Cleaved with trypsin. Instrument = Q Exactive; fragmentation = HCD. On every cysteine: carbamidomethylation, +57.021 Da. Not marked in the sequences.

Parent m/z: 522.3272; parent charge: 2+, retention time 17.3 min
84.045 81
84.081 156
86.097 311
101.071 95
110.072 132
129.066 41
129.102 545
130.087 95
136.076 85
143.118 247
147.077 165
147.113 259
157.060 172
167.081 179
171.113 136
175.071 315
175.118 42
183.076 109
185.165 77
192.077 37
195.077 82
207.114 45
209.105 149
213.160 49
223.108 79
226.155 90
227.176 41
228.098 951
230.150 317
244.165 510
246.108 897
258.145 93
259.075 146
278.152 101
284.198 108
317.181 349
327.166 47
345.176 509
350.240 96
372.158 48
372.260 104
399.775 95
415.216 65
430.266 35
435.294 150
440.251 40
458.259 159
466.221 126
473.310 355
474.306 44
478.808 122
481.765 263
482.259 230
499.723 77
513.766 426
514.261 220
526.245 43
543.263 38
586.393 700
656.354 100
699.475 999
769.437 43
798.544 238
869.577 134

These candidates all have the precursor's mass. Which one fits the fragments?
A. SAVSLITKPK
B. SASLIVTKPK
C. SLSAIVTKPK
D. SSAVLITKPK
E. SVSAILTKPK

D, that is, SSAVLITKPK.

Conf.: almost certain, 99%
Fragment ions:
ion	m/z
K-NH3 immonium	84.08
L/I immonium	86.10
y(1)-H2O	129.10
y(1)-NH3	130.09
AV-CO internal	143.12
a(2)	147.08
y(1)	147.11
b(2)-H2O	157.06
AV internal	171.11
b(2)	175.07
VL-CO internal	185.17
VL internal	213.16
y(2)-H2O	226.16
LI internal	227.18
b(3)-H2O	228.10
TK internal	230.15
y(2)	244.17
b(3)	246.11
SAV internal	258.15
AVL internal	284.20
a(4)	317.18
b(4)-H2O	327.17
b(4)	345.18
y(6)²⁺	350.24
y(3)	372.26
y(7)²⁺	399.78
a(5)	430.27
y(8)²⁺	435.29
b(5)-H2O	440.25
b(5)	458.26
y(4)	473.31
y(9)²⁺	478.81
y(5)	586.39
y(6)	699.48
y(7)	798.54
y(8)	869.58